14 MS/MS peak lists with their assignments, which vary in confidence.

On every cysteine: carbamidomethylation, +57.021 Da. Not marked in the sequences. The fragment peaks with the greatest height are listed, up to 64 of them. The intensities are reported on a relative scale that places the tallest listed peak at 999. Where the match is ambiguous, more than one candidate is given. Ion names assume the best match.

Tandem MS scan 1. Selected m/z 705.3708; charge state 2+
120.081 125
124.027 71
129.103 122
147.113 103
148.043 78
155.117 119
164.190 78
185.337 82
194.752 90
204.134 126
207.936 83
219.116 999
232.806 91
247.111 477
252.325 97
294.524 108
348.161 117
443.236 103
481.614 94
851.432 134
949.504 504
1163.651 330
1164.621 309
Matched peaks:
  120.081 F immonium
  129.103 y1-H2O
  147.113 y1
  204.134 y2
  219.116 a2
  247.111 b2
  348.161 b3
  443.236 b4-H2O
  949.504 y9
  1163.651 y11
Match: M[Oxidation]VTIVDEAFLAGK
Est. probability: 90%

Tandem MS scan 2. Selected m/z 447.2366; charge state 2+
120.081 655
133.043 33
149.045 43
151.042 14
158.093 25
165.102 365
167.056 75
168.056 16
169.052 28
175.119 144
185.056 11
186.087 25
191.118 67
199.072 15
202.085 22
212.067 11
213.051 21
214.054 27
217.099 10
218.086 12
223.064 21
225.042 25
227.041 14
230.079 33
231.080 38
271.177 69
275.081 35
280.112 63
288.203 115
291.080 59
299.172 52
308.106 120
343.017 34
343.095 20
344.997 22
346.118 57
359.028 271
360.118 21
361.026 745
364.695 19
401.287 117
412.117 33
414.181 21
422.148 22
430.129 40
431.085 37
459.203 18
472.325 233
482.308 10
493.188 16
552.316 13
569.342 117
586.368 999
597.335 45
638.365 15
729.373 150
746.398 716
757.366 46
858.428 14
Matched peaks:
  120.081 F immonium
  133.043 C(cam) immonium
  158.093 y1-NH3
  175.119 y1
  186.087 internal-NA
  271.177 y2-NH3
  275.081 internal-CN
  280.112 a2
  288.203 y2
  299.172 internal-NAI
  308.106 b2
  346.118 internal-CNA
  401.287 y3
  422.148 b3
  459.203 internal-CNAI
  472.325 y4
  493.188 b4
  569.342 y5-NH3
  586.368 y5
  729.373 y6-NH3
  746.398 y6
Match: FCNAILR
Est. probability: 99%

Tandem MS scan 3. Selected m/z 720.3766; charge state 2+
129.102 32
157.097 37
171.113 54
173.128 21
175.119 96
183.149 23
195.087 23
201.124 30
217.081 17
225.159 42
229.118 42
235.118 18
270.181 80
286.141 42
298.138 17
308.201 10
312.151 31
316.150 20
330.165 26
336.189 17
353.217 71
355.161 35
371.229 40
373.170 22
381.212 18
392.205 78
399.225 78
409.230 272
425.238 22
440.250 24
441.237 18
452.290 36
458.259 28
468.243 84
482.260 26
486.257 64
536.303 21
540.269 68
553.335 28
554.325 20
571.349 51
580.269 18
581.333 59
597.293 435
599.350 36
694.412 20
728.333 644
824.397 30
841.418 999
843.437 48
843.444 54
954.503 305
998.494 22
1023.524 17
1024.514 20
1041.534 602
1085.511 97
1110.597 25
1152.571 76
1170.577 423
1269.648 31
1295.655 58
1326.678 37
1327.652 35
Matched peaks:
  129.102 internal-GV-CO
  157.097 internal-GV
  171.113 b2
  173.128 internal-SI-CO
  175.119 y1
  201.124 internal-SI
  217.081 internal-ES
  229.118 internal-VE
  235.118 internal-PH
  270.181 b3
  286.141 internal-GVE
  298.138 internal-VES-H2O
  316.150 internal-VES
  330.165 internal-ESI
  371.229 a4
  373.170 internal-GVES
  381.212 b4-H2O
  392.205 y3-NH3
  399.225 b4
  409.230 y3
  458.259 a5
  468.243 b5-H2O
  486.257 b5
  540.269 y4
  580.269 y5-NH3
  581.333 b6-H2O
  597.293 y5
  694.412 b7-H2O
  728.333 y6
  824.397 y7-NH3
  841.418 y7
  954.503 y8
  1023.524 y9-H2O
  1024.514 y9-NH3
  1041.534 y9
  1152.571 y10-H2O
  1170.577 y10
  1269.648 y11
  1326.678 y12
Match: LGVESIIMGMPHR
Est. probability: 99%

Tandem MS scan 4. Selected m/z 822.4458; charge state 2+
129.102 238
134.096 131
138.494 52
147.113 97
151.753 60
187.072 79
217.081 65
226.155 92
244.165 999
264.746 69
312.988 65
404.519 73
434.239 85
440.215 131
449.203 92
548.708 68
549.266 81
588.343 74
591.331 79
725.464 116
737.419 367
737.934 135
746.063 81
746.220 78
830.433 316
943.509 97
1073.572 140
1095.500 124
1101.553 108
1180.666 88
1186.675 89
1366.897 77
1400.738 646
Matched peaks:
  129.102 y1-H2O
  147.113 y1
  187.072 b2
  217.081 internal-TD
  226.155 y2-H2O
  244.165 y2
  440.215 b5-H2O
  588.343 y5
  1073.572 y9
  1186.675 y10
  1400.738 b13
Match: DAISAIKDEIKTDPK
Est. probability: 90%

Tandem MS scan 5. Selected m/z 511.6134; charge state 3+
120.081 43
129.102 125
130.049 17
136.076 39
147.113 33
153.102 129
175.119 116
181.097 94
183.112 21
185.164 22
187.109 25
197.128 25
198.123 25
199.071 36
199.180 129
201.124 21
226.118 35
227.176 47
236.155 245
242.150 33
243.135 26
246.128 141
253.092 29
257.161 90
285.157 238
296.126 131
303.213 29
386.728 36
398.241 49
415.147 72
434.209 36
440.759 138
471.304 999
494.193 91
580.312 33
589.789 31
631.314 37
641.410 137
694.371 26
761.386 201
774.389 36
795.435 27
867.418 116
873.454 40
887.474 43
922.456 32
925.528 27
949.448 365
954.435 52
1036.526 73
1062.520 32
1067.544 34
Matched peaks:
  120.081 b2-H2O++
  175.119 y1
  236.155 y4++
  243.135 internal-EI
  257.161 b2
  303.213 y2
  386.728 y7++
  471.304 y4
  641.410 y6
  761.386 b6
  887.474 y8
  949.448 b8
  1062.520 b9
Match: KQFEIDMGIPAKR
Est. probability: 99%

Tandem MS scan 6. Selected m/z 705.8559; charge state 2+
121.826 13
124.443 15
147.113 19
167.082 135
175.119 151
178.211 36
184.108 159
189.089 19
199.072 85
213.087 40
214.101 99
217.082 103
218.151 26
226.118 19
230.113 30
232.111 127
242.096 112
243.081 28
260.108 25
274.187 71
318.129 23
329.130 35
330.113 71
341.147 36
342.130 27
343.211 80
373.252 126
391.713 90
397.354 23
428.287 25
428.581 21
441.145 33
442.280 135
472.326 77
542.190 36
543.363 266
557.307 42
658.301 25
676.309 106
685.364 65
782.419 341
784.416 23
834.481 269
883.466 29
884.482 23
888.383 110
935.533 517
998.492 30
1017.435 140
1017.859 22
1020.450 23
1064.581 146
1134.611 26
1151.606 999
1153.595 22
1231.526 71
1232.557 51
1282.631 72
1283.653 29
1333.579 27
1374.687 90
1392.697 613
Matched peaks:
  175.119 y1
  189.089 internal-SE-CO
  199.072 internal-SE-H2O
  217.082 internal-SE
  230.113 internal-TQ
  232.111 a2
  242.096 b2-H2O
  243.081 b2-NH3
  260.108 b2
  274.187 y2
  318.129 internal-SET
  329.130 b3-H2O
  330.113 b3-NH3
  373.252 y3
  472.326 y4
  543.363 y5
  834.481 y7
  935.533 y8
  1020.450 b9-H2O
  1064.581 y9
  1151.606 y10
  1282.631 y11
Match: QMSETQYAVVVR
Est. probability: 99%

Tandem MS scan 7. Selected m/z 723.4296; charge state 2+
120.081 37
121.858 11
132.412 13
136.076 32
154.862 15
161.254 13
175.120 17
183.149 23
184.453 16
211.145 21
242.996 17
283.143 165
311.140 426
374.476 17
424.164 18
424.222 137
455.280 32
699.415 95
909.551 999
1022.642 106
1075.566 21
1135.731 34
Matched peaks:
  120.081 F immonium
  136.076 Y immonium
  175.120 y1
  183.149 internal-IP-CO
  211.145 internal-IP
  283.143 a2
  311.140 b2
  424.222 b3
  455.280 y9++
  699.415 y7
  909.551 y9
  1022.642 y10
  1135.731 y11
Match: FYIIPIGPSVIAR
Est. probability: 90%

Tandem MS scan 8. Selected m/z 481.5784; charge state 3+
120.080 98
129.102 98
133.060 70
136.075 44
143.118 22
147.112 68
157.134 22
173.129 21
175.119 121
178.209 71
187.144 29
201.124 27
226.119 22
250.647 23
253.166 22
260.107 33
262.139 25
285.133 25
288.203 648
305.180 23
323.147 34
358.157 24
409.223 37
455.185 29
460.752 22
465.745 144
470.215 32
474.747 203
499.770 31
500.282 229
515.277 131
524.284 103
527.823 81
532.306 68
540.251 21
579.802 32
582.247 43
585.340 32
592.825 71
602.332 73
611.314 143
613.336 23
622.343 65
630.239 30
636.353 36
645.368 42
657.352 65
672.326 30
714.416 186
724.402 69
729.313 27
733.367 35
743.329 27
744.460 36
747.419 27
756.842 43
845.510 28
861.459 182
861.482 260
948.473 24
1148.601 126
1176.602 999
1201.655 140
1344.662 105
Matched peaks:
  120.080 F immonium
  175.119 y1
  250.647 y4++
  260.107 b2
  288.203 y2
  323.147 internal-ANH
  470.215 internal-ANHF
  499.770 y8++
  500.282 y4
  582.247 b5
  672.326 y11++
  714.416 y6
  729.313 b6
  861.482 y7
Match: VCANHFITPDIR
Est. probability: 99%

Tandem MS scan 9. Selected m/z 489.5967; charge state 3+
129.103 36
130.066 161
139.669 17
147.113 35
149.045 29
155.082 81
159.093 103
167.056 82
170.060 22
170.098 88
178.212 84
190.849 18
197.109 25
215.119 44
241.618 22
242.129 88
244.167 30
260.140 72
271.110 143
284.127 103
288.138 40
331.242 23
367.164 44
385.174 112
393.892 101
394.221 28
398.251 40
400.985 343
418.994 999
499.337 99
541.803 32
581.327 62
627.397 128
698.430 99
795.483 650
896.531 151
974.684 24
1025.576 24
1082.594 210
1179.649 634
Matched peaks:
  129.103 y1-H2O
  147.113 y1
  155.082 internal-PG
  159.093 W immonium
  244.167 y2
  260.140 a2
  284.127 internal-PGE
  288.138 b2
  385.174 internal-TPGE
  393.892 y11+++
  398.251 y7++
  499.337 y4
  541.803 y10++
  581.327 y11-H2O++
  627.397 y5
  698.430 y6
  795.483 y7
  896.531 y8
  1025.576 y9
  1082.594 y10
  1179.649 y11
Match: WTPGETPAQVRPK
Est. probability: 99%

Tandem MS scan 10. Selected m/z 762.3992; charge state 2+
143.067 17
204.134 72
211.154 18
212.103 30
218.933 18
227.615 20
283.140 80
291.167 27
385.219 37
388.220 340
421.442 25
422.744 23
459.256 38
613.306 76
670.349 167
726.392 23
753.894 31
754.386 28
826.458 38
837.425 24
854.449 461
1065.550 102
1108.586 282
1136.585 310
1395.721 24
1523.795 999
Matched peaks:
  204.134 y2
  212.103 internal-PN
  283.140 internal-PNA
  291.167 y3
  385.219 b3
  388.220 y4
  459.256 y5
  613.306 b5
  670.349 y7
  726.392 b6
  753.894 precursor-NH3++
  826.458 a7
  837.425 b7-NH3
  854.449 b7
  1065.550 b9
  1108.586 a10
  1136.585 b10
  1523.795 precursor
Match: RLDNNIQPNAPSGK
Est. probability: 99%

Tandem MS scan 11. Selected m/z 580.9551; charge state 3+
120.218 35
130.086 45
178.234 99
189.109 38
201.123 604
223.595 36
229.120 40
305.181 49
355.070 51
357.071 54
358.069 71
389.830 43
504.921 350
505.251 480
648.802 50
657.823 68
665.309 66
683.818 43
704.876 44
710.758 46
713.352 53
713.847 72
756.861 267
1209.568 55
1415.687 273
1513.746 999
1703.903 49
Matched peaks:
  130.086 y1-NH3
  201.123 a2
  229.120 b2
  305.181 y3
  504.921 y14+++
  505.251 y14+++ isotope
  657.823 y12++
  665.309 y7
  1415.687 y13
Match: DIPTHRIQDTSGDSAK
Est. probability: 90%

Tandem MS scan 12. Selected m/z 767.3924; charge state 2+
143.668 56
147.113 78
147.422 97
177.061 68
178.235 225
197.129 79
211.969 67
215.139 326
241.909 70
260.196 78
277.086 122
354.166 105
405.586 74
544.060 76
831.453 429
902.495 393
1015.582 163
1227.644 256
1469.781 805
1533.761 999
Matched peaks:
  147.113 y1
  215.139 a2
  260.196 y2
  354.166 b3-H2O
  831.453 y7
  902.495 y8
  1015.582 y9
Match: EIEM[Oxidation]LAGRPCTLK
Est. probability: 90%

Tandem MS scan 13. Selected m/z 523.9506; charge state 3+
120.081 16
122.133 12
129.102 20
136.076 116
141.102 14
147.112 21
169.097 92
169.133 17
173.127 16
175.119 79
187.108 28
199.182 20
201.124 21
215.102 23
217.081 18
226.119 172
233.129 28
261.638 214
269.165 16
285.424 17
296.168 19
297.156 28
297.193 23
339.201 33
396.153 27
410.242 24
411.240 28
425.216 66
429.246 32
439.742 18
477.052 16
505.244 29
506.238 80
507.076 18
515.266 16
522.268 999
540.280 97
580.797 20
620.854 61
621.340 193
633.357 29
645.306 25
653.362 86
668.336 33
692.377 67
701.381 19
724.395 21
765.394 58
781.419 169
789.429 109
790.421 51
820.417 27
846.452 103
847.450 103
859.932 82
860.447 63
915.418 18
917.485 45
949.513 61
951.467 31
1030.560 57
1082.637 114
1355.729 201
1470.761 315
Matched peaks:
  136.076 Y immonium
  141.102 internal-PA-CO
  169.097 internal-PA
  173.127 a2
  175.119 y1
  201.124 b2
  226.119 internal-PQ
  261.638 y4++
  297.156 b3-H2O
  339.201 internal-PQI
  410.242 internal-PQIA
  425.216 y3
  505.244 y4-NH3
  522.268 y4
  540.280 b5
  621.340 y5
  653.362 b6
  692.377 y6
  724.395 b7
  781.419 b8
  789.429 y7
  846.452 y8
  847.450 y8 isotope
  917.485 y9
  949.513 b10
  1030.560 y10
Match: LSNPQIAGPAVPYSR
Est. probability: 99%

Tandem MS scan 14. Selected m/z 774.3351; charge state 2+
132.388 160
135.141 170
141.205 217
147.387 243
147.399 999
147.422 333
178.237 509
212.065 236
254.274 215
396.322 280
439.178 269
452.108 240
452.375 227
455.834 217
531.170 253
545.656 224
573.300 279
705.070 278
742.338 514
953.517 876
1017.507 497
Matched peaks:
  531.170 b4
  573.300 y5
  742.338 precursor-CH4SO++
  1017.507 y9
Match: MM[Oxidation]DHPTM[Oxidation]VPVSDR
Est. probability: 30%
Other contenders: M[Oxidation]MDHPTM[Oxidation]VPVSDR (confidence 30%); another sequence or form (confidence 40%)
Localization is not certain.

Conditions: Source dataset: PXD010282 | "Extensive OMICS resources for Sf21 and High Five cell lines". The study covers Spodoptera frugiperda and Trichoplusia ni. The protease used was trypsin. Charge deconvolution was applied to those fragments whose charge was readable.